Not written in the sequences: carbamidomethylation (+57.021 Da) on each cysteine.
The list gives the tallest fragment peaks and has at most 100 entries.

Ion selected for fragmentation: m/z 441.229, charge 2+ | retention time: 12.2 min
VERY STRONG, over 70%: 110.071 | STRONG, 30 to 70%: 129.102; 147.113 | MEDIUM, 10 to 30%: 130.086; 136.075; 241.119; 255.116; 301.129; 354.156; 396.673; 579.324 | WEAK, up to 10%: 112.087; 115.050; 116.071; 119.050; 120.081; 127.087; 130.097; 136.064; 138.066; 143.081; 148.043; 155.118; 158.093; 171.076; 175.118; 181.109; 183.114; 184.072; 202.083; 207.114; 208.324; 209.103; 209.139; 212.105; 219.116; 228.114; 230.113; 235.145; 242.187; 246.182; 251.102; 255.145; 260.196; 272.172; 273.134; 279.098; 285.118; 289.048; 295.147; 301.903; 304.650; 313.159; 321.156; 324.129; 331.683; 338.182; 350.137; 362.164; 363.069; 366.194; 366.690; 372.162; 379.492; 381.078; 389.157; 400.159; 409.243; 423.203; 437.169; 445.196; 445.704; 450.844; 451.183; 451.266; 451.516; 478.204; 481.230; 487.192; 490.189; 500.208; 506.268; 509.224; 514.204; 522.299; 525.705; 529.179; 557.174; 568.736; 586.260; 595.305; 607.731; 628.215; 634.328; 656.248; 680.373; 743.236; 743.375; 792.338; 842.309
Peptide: GGSTGAIYR
P(correct): 98%
PTMs: none; Formula: C37H60N12O13; Calculated monoisotopic mass: 880.4403 Da; Matched intensity: 16%; Neutral mass: 880.443 Da; Stretches of unproven order: none
Annotated peaks:
y1: 175.118
y2: 338.182
y3: 451.266
y4: 522.299
y5: 579.324
y6: 680.373
b2: 115.050
b3: 202.083
y1-NH3: 158.093
y2-NH3: 321.156
y6-H2O^2: 331.683
b3-H2O: 184.072
b4-H2O: 285.118
imm. R-NH3: 112.087
imm. Y: 136.075

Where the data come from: The protease used was trypsin. Spectra from Q Exactive, fragmentation method HCD.